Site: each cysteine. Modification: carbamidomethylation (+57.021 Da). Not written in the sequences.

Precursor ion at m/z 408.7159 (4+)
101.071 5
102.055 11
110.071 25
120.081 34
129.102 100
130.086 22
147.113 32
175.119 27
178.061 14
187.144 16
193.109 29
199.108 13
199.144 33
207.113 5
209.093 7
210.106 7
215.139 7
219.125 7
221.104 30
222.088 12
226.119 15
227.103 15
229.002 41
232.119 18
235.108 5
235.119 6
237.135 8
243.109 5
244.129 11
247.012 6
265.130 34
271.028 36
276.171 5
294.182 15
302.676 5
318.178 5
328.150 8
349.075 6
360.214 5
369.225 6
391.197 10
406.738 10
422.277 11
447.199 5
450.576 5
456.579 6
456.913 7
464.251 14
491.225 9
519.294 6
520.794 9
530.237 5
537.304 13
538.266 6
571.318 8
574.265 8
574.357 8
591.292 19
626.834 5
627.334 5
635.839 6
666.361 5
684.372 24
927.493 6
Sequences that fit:
- [+26.0157]-THPETLDKFDKFK: 0.80
- other: 0.20
Fragment assignments:
102.06	imm E
110.07	imm H
120.08	imm F
129.10	y1-H2O
130.09	y1-NH3
147.11	y1
237.14	a2
265.13	b2
276.17	y2-H2O
294.18	y2
328.15	internal PET
391.20	internal DKF
406.74	y6++
422.28	y3
456.58	y11+++
456.91	y11+++ iso1
464.25	y7++
491.23	b4
519.29	y4-H2O
520.79	y8++
537.30	y4
538.27	internal FDKF
571.32	y9++
574.27	b5-H2O
626.83	y10-H2O++
627.33	y10-H2O++ iso1
635.84	y10++
666.36	y5-H2O
684.37	y5
927.49	y7

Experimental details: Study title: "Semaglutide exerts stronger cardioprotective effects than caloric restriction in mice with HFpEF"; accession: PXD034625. The sample is from Mus musculus. The sample: material: blood plasma. The peptides come from proteins digested with trypsin. Acquired with HCD fragmentation.